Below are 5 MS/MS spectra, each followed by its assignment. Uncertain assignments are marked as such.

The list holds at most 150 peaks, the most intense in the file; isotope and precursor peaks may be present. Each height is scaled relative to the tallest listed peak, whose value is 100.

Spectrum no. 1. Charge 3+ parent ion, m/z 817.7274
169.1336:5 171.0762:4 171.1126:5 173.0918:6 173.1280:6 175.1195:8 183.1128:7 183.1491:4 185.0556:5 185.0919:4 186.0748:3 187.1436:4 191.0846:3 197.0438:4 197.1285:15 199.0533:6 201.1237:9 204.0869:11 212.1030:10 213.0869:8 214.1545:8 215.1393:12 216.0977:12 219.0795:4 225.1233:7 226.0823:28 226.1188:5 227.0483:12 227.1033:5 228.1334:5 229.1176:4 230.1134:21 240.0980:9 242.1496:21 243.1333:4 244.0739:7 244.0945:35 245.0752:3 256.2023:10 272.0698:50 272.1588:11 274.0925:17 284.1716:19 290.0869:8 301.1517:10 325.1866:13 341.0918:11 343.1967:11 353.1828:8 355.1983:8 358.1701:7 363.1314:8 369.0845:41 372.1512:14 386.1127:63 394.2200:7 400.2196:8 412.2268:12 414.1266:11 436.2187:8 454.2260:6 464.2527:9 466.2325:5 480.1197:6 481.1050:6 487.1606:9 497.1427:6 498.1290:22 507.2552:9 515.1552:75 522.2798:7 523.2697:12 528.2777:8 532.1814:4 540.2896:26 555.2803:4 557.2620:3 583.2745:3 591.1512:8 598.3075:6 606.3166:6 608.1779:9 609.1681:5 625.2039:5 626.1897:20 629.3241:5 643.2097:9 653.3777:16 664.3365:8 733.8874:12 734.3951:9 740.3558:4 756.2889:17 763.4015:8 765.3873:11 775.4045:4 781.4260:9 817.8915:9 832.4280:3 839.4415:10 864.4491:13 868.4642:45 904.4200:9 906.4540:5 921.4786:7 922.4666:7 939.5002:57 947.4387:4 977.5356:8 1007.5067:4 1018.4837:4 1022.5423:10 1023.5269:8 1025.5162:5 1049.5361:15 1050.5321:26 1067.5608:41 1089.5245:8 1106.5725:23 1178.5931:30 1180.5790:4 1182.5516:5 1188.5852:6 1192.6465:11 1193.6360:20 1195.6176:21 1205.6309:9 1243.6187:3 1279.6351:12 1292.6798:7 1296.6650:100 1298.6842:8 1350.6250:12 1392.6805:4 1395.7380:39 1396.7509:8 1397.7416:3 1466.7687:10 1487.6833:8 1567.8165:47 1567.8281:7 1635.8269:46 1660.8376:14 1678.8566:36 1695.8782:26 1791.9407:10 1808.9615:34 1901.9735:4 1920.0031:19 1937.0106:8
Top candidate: C[+57.0215]Q[-17.0265]NEQLQTAVTQQASQIQQHK
Certainty: 0.55
Other contenders: C[+57.0215]QN[-17.0265]EQLQTAVTQQASQIQQHK 0.15; anything else 0.30
Ions assigned (top candidate):
171.1126,int. AV
173.0918,int. TA
173.1280,int. VT-CO
183.1128,int. VT-H2O
201.1237,int. VT
212.1030,int. QT-H2O
214.1545,int. QL-CO
216.0977,int. SQ
226.0823,int. Q[-17.0265]N
230.1134,int. QT
242.1496,int. QL
244.0739,a2
244.0945,int. NE
272.0698,b2
272.1588,int. TAV
284.1716,y2
301.1517,int. QTA
325.1866,int. LQT-H2O
343.1967,int. LQT
358.1701,int. TQQ
369.0845,b3-NH3
372.1512,int. NEQ
386.1127,b3
394.2200,y3-H2O
400.2196,int. QTAV
412.2268,y3
487.1606,a4
497.1427,b4-H2O
498.1290,b4-NH3
515.1552,b4
522.2798,y4-H2O
540.2896,y4
598.3075,y10 2+
625.2039,b5-H2O
626.1897,b5-NH3
643.2097,b5
653.3777,y5
733.8874,y13 2+
734.3951,y13 2+ M+1
775.4045,y14-H2O 2+
781.4260,y6
839.4415,y15-H2O 2+
868.4642,y7
922.4666,y8-NH3
939.5002,y8
1050.5321,y9-NH3
1067.5608,y9
1178.5931,y10-NH3
1195.6176,y10
1279.6351,y11-NH3
1296.6650,y11
1395.7380,y12
1396.7509,y12 M+1
1466.7687,y13
1567.8165,y14
1678.8566,y15-NH3
1695.8782,y15
1791.9407,y16-NH3
1808.9615,y16
1920.0031,y17-NH3
1937.0106,y17

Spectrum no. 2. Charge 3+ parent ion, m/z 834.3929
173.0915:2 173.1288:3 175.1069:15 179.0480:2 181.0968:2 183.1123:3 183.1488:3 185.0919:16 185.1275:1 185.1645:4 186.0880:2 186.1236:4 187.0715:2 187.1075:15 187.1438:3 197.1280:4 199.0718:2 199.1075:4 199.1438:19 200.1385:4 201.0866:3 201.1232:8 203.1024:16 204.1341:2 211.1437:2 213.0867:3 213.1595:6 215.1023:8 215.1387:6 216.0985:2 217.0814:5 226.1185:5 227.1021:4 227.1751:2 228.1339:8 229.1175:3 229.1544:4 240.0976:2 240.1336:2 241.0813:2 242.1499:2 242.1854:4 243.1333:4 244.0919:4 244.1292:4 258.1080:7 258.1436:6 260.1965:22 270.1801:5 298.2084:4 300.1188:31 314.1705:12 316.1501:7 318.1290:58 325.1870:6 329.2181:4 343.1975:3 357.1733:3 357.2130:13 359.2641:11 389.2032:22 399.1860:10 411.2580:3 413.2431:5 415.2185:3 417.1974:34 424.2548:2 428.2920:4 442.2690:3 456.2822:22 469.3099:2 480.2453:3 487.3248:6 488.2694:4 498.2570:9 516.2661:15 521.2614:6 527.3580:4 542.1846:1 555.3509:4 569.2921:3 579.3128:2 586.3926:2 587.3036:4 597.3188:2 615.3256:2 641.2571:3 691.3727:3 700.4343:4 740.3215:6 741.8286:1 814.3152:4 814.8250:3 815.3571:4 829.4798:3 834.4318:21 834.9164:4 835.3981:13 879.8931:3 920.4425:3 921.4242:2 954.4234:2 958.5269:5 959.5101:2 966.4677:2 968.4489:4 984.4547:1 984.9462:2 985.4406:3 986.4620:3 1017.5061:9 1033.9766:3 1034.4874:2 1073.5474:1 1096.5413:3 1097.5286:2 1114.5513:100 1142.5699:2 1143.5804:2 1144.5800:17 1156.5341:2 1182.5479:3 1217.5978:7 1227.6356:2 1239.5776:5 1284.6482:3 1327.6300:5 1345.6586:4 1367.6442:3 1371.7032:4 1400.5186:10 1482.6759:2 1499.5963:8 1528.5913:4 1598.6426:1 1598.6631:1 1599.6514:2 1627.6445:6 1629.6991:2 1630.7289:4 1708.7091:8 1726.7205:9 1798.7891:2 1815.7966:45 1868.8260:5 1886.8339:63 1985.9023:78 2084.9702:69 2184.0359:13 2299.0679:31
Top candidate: TTDVVVAGEFDQGSDEENVQVLK with a sodium ion in place of a proton (+21.982 Da); the site is not settled
Certainty: 0.90
Ions assigned:
175.1069,a2
185.0919,b2-H2O
185.1645,int. VL-CO
186.0880,int. QG
187.0715,int. GE
187.1075,int. DV-CO
199.0718,int. TD-H2O
199.1438,int. VV
200.1385,int. VQ-CO
203.1024,b2
213.1595,int. VL
215.1023,int. DV
216.0985,int. EN-CO
217.0814,int. TD
228.1339,int. VQ
240.0976,int. AGE-H2O
242.1854,y2-H2O
244.0919,int. EN
258.1080,int. AGE
260.1965,y2
270.1801,int. VVA
300.1188,b3-H2O
314.1705,int. DVV
316.1501,int. TDV
318.1290,b3
357.1733,int. VAGE
359.2641,y3
389.2032,a4
399.1860,b4-H2O
415.2185,int. TDVV
417.1974,b4
469.3099,y4-H2O
487.3248,y4
488.2694,a5
498.2570,b5-H2O
516.2661,b5
542.1846,int. EFD[+21.9819]Q
586.3926,y5
597.3188,b6-H2O
700.4343,y6
829.4798,y7
879.8931,y15 2+
958.5269,y8
984.4547,y18-H2O 2+
1033.9766,y19-H2O 2+
1034.4874,y19-H2O 2+ M+1
1073.5474,y9
1142.5699,y10-H2O
1143.5804,y10-H2O M+1
1217.5978,y11
1345.6586,y12
1482.6759,y13
1815.7966,y16
1868.8260,y17-H2O
1886.8339,y17
1985.9023,y18
2084.9702,y19
2184.0359,y20
2299.0679,y21

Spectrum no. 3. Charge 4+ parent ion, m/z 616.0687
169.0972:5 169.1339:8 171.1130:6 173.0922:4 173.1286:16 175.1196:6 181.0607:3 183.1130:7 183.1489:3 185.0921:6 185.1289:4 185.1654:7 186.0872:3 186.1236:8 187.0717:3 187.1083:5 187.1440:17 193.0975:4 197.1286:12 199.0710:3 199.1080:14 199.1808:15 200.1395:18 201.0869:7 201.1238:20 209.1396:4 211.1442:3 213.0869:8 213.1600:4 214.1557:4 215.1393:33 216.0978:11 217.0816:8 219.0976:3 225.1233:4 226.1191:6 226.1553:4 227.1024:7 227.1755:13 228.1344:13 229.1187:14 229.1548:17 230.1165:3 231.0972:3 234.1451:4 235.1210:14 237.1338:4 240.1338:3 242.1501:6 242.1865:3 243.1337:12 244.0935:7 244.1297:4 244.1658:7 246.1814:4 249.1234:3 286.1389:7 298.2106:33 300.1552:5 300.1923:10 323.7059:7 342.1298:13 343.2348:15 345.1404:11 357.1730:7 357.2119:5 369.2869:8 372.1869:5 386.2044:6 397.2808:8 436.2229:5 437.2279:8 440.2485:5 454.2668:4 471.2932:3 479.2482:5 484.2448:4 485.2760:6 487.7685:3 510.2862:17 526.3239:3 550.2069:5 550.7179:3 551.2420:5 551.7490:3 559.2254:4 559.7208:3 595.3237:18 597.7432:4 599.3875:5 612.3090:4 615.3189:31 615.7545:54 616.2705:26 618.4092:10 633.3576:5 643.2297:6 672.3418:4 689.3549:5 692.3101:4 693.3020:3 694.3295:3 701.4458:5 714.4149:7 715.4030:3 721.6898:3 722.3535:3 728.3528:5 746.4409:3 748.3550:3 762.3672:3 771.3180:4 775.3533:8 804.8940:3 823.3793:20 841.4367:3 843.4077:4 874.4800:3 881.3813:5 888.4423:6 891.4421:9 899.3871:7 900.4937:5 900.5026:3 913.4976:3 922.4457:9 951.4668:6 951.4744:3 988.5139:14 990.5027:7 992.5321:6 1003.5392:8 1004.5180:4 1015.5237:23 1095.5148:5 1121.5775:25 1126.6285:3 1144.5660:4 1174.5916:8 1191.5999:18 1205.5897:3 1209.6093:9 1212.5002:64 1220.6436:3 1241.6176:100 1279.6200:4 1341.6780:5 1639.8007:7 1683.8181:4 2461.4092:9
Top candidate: [+57.0215]-IKPHLMSQEVPEDWDKQPVK
Certainty: 0.30
Other contenders: IKPH[+57.0215]LMSQEVPEDWDKQPVK 0.25; IK[+57.0215]PHLMSQEVPEDWDKQPVK 0.10; anything else 0.35
Ions assigned (top candidate):
171.1130,b1
229.1548,y2-NH3
246.1814,y2
323.7059,b5 2+
342.1298,int. PED
343.2348,y3
345.1404,int. SQE
372.1869,int. DKQ
454.2668,y4-NH3
471.2932,y4
487.7685,b8-H2O 2+
599.3875,y5
612.3090,y10-H2O 2+
694.3295,int. PHLMSQ
714.4149,y6
721.6898,y18 3+
900.4937,y7
992.5321,b8
1015.5237,y8
1121.5775,b9
1144.5660,y9
1220.6436,b10
1241.6176,y10

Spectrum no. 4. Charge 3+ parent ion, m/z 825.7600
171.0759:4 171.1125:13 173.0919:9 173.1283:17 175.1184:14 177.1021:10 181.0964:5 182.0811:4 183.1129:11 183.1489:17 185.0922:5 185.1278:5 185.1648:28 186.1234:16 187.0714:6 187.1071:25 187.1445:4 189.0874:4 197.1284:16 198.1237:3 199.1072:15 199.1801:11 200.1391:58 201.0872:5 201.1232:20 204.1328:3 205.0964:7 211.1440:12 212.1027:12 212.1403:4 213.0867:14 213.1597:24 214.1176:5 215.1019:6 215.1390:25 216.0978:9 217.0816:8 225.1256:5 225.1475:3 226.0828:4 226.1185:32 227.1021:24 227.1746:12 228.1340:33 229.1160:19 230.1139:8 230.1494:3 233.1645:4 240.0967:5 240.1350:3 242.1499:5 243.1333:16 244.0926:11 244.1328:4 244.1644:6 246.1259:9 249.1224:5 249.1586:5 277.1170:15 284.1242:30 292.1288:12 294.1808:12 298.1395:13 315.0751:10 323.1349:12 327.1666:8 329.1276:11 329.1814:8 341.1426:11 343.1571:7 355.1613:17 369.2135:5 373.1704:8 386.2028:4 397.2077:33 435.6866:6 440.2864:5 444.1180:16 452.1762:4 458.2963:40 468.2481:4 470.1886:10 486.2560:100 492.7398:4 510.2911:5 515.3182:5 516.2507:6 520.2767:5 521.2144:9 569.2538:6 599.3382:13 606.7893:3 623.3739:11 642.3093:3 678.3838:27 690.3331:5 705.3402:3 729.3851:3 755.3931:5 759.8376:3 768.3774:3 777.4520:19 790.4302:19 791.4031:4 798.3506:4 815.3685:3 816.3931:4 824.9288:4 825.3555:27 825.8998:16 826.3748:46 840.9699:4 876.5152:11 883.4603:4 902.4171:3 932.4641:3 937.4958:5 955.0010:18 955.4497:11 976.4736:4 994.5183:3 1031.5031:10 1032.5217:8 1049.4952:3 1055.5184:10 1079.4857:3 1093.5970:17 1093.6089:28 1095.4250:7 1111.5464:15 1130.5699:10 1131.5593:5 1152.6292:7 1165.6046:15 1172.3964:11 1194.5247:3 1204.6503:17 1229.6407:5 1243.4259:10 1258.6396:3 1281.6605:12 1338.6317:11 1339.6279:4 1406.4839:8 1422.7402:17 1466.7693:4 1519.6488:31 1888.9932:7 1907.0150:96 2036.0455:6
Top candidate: VDGPAEPELTK[+57.0215]EFEVVGYPTLK
Certainty: 0.20
Other contenders: VDGPAEPE[+57.0215]LTKEFEVVGYPTLK 0.15; anything else 0.65
Ions assigned (top candidate):
187.1071,a2
215.1019,b2
244.1328,a3
440.2864,y4-H2O
458.2963,y4
569.2538,b6
678.3838,y6
777.4520,y7
840.9699,y14 2+
876.5152,y8
1049.4952,b19-NH3 2+
1152.6292,y10
1281.6605,y11
1466.7693,y12
1888.9932,y16-H2O
1907.0150,y16
2036.0455,y17

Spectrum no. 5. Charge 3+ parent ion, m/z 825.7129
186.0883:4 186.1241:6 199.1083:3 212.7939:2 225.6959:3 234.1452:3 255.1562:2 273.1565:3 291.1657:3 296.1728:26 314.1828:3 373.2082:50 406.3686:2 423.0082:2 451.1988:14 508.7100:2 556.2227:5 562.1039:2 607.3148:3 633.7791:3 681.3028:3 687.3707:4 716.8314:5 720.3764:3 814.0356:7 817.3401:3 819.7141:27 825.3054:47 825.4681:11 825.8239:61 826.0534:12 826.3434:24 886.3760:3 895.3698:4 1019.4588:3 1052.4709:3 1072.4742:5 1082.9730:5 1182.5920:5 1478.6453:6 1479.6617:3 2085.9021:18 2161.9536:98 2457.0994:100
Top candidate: QGKPEEEAKPDEQGQDEGKPEK with a sodium ion in place of a proton (+21.982 Da) (unlocalised)
Certainty: 0.40
Other contenders: anything else 0.60
Ions assigned:
186.0883,b2
186.1241,int. GK
296.1728,b3-H2O
314.1828,b3
373.2082,y3
556.2227,int. PEEEA
633.7791,y11 2+
687.3707,y6
819.7141,parent-H2O 3+
886.3760,b16-NH3 2+
1072.4742,y19-H2O 2+
1478.6453,y13
2085.9021,b19-NH3
2161.9536,y19

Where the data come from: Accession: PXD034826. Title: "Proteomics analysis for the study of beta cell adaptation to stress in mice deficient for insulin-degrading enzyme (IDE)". The biological source of the sample is Mus musculus. Protease used: trypsin. Acquisition was done on timsTOF. Where isotope peaks gave a fragment's charge, it was converted to its singly charged m/z.